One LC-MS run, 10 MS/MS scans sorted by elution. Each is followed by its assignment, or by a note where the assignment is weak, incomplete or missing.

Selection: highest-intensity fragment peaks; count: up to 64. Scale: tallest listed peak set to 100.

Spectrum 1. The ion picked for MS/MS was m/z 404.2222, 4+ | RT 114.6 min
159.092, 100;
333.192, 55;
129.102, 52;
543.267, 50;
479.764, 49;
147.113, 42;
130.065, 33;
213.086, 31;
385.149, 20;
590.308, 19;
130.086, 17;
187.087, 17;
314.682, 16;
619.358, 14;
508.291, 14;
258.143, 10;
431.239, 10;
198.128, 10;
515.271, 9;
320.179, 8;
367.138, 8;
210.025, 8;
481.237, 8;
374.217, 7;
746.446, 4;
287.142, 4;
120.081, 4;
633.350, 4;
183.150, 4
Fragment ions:
ion	m/z
y1 +K	147.113
y7	746.446
y8^2+ +D	431.239
y9^2+ +P	479.764
y9^3+	320.179
b4	543.267
y1-H2O	129.102
y1-NH3	130.086
a4	515.271
int. PD	213.086
int. KE	258.143
immonium W	159.092
Call: AREWLPDIKEAASK (probable)
Formula: C72H116N20O22
Protein: methylmalonate-semialdehyde dehydrogenase (CoA acylating) (mmsA-II, Q88E01)

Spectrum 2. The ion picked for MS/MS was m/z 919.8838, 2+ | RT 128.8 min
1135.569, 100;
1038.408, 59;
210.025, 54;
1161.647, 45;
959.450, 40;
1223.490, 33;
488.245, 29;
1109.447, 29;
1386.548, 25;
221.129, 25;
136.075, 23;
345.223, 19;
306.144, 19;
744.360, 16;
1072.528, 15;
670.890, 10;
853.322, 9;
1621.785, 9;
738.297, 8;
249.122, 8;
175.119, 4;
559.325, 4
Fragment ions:
ion	m/z
y1 +R	175.119
y6	738.297
y7 +D	853.322
y9 +GQ	1038.408
y10 +A	1109.447
y11 +N	1223.490
y12 +Y	1386.548
b2 +TF	249.122
b3 +G	306.144
a2	221.129
immonium Y	136.075
Call: TFGFYNAGQDC(cam)TAAC(cam)R (secure)
Formula: C77H111N23O26S2
Protein: Medium chain aldehyde dehydrogenase (patD, Q88MT7)

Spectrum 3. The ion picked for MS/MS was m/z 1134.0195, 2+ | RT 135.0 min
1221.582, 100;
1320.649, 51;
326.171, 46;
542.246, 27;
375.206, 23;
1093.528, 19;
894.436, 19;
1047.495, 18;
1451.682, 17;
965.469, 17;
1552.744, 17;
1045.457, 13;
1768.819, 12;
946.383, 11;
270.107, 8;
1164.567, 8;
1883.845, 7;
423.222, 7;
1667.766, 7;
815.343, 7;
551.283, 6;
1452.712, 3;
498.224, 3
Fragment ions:
ion	m/z
y3 +FEK	423.222
y4 +Q	551.283
y7 +SQQ	894.436
y8 +A	965.469
y9 +Q	1093.528
y10 +A	1164.567
y11 +G	1221.582
y12 +V	1320.649
y13 +M	1451.682
y14 +T	1552.744
y15 +D	1667.766
y16 +T	1768.819
y17 +D	1883.845
y19^2+ +PL	1047.495
b3 +GDP	270.107
b5 +LD	498.224
b8 +TDT	815.343
b9 +M	946.383
b10 +V	1045.457
int. DPL	326.171
int. PLDTD	542.246
Call: GDPLDTDTMVGAQASQQQFEK at M+1 (probable)
Formula: C94H148N26O37S

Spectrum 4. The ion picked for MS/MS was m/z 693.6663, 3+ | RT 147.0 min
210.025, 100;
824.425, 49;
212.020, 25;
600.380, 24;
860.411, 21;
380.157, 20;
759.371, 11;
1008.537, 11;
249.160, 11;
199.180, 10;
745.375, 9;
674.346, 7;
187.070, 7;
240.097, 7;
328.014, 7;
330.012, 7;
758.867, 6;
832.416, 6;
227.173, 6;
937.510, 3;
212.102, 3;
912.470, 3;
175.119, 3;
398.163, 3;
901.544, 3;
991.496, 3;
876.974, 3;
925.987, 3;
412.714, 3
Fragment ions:
ion	m/z
y7	824.425
y7^2+	412.714
y8 +I	937.510
y9 +A	1008.537
y13^2+	758.867
y14^2+ +F	832.416
b2 +EG	187.070
y9-NH3	991.496
b3-H2O	240.097
b5-H2O	398.163
y13^2+ iso1	759.371
Call: EGAGTFYDMVAIPKDAEHK (probable)
Formula: C92H139N23O30S
Protein: Spermidine/putrescine ABC transporter-periplasmic subunit (spuD, Q88CJ9)

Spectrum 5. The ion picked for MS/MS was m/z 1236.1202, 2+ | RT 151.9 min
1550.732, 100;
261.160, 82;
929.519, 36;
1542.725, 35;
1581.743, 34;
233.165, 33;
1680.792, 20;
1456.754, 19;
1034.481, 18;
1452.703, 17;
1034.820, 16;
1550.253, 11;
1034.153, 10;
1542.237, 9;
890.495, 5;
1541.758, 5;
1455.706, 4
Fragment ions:
ion	m/z
y8	929.519
y12	1452.703
y13 +E	1581.743
y14 +V	1680.792
b7	890.495
b12	1542.725
Call: LKEEYKVEC(cam)AYEPITVWSAR (uncertain)

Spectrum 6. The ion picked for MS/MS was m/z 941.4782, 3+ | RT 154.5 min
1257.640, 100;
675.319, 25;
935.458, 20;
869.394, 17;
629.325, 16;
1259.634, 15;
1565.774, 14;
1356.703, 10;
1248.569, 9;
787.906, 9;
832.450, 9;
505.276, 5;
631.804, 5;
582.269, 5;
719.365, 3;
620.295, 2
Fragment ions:
ion	m/z
y5	505.276
y6 +D	620.295
y7 +V	719.365
y8 +L	832.450
y12	1257.640
y12^2+	629.325
y13 +V	1356.703
b8	869.394
b15	1565.774
b11-H2O^2+	582.269
b12-H2O^2+	631.804
b13-H2O^2+	675.319
parent-H2O^3+	935.458
Call: TDTALHETPQSVSVVPNDVLVDTGATR (probable)
Formula: C119H196N34O45
Protein: Metal-pseudopaline receptor CntO (PP_3155, Q88I46)

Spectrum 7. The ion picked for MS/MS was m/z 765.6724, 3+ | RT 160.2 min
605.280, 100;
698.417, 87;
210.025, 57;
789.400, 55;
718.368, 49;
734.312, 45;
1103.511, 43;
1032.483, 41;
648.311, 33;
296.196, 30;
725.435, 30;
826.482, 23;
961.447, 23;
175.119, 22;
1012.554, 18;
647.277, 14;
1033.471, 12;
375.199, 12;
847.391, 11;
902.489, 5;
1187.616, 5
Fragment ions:
ion	m/z
y1 +R	175.119
y5	605.280
y6 +L	718.368
y7 +A	789.400
y8 +L	902.489
Call: GDIM(ox)ADGPSTDMGELALGQNMR (outside chance); alternatively GDIMADGPSTDM(ox)GELALGQNMR (outside chance)
The site of the modification is ambiguous.
Another precursor seems to contribute: VTLLAANLSPDEMR [z=2] - y5 647.277, y6 734.312, y7 847.391, y10 1103.511

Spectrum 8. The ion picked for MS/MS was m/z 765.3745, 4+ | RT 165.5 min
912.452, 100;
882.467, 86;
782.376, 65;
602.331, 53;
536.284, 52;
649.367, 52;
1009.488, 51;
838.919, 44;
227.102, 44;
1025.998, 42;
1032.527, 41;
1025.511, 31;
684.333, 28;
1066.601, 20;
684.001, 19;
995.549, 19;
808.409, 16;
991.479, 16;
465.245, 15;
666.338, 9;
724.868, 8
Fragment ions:
ion	m/z
y9	1032.527
y13^2+	724.868
y14^2+ +D	782.376
y15^2+ +L	838.919
y16^2+ +F	912.452
y18^2+ +PE	1025.511
y18^3+	684.001
b6	666.338
b8 +AA	808.409
b10 +SN	1009.488
b10-H2O	991.479
int. PE	227.102
y18^3+ iso1	684.333
Call: NIAMHVAASNPEFLDSSEISAEAIEREK (probable)
Formula: C130H208N36O47S
Protein: Elongation factor Ts (tsf, Q88MH9)

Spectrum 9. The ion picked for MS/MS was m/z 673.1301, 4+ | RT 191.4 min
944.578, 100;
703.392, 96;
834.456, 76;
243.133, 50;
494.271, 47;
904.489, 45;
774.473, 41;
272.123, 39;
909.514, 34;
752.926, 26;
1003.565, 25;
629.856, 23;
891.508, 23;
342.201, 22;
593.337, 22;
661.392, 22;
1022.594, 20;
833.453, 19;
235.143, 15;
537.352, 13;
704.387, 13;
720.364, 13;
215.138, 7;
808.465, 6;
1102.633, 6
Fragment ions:
ion	m/z
y12^2+	629.856
y13^2+ +F	703.392
y14^2+ +V	752.926
y15^2+ +Y	834.456
b5	537.352
b8 +VGD	808.465
b9 +T	909.514
b10 +I	1022.594
b11^2+ +Y	593.337
b9-H2O	891.508
int. TI	215.138
int. LE	243.133
int. VGD	272.123
Call: ARPLVVGDTIYVFGNSGKLEALTIR (favoured); alternatively ARPLVVGDTIYVFGNSGKLEALTLR (outside chance)
The I/L forms fit the peaks equally well.

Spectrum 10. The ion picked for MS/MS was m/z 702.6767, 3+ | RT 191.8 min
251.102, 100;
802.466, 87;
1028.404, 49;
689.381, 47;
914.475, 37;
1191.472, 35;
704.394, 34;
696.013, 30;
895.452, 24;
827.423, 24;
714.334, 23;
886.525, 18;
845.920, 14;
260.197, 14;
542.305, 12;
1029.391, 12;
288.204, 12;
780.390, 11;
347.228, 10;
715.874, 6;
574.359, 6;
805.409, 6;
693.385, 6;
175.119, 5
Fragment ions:
ion	m/z
y2 +LK	260.197
y3 +S	347.228
y5 +NL	574.359
y6 +D	689.381
y7 +L	802.466
y15^2+	914.475
b8	1028.404
b9 +Y	1191.472
a2	251.102
Call: DYNNSRYDYILDNLSLK (favoured); alternatively DYNNSRYDYIIDNLSLK (outside chance)
The I/L forms fit the peaks equally well.

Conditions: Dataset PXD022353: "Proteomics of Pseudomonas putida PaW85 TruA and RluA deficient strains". This one is from Pseudomonas putida KT2440. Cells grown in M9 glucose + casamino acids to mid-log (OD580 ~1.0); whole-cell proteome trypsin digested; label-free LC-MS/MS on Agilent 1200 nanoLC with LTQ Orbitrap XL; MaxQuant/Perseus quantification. Recorded for this sample: strain: PaW85 (KT2440 isogenic); material: whole cells; genotype: rluA deletion; medium: M9 glucose + casamino acids; time: mid-log phase. Proteins were digested with trypsin. MS used: LTQ Orbitrap XL.